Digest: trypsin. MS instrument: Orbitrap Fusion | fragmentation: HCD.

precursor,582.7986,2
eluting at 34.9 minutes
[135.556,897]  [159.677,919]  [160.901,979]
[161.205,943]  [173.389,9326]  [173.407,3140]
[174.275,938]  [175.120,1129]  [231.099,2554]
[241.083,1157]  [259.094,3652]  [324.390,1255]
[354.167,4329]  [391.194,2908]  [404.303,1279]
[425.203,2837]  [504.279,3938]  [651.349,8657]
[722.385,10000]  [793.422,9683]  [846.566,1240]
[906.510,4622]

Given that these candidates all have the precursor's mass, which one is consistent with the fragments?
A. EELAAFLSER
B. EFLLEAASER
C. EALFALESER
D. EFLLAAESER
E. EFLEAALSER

A, EELAAFLSER.

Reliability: 99%
Ion assignments: y1 175.120, a2 231.099, b2-H2O 241.083, b2 259.094, b3-H2O 354.167, y3 391.194, b4-H2O 425.203, y4 504.279, y5 651.349, y6 722.385, y7 793.422, y8 906.510